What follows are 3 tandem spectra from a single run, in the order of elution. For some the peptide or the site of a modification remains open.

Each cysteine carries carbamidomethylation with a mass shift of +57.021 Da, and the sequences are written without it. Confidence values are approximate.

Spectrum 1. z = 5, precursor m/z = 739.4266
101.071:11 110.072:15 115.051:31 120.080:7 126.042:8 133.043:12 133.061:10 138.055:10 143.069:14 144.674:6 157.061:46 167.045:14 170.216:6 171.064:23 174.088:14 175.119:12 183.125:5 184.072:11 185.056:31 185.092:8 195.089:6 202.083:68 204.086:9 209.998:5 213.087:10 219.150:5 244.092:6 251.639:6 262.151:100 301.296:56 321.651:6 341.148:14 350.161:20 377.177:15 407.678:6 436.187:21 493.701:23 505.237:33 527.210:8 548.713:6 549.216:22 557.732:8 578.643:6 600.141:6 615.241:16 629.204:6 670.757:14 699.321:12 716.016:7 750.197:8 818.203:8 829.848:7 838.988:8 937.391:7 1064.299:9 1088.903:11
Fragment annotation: none
Ranked matches: no reliable match
Measured neutral mass: 3692.097 Da

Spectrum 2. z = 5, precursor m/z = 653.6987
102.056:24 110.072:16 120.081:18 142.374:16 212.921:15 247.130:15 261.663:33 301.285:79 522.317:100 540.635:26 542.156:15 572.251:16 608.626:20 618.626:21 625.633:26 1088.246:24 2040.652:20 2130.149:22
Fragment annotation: none
Ranked matches: no reliable match
Measured neutral mass: 3263.457 Da

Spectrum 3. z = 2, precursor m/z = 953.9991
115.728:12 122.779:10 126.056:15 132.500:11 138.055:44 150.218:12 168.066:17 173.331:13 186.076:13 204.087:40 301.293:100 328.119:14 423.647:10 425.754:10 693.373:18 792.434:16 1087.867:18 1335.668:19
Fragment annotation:
m/z 693.373: y6
m/z 792.434: y7 +V
m/z 1335.668: y12
m/z 328.119: b3-H2O
Ranked matches:
#1 ETDLLLDDSLVSIFGNR (low, 60%)
Measured neutral mass: 1905.984 Da

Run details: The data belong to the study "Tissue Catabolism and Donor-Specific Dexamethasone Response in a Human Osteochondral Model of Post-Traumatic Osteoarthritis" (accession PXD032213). The sample was obtained from Homo sapiens. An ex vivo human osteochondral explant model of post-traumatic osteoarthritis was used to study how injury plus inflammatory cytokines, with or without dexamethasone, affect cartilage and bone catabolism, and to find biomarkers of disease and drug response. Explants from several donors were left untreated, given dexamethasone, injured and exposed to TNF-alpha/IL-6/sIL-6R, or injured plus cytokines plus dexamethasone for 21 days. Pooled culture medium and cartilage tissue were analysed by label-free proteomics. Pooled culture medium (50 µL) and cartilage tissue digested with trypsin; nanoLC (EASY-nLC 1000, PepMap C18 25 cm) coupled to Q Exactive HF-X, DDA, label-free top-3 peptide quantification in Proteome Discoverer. Sample details: material: articular cartilage; clinical group: normal (Collins grade 0-1); treatment: no treatment; time: 21 days culture; medium: low-glucose phenol red-free DMEM. Proteins were cut into peptides with trypsin. The peptide ions were fragmented by HCD; the mass spectrometer was Q Exactive HF-X.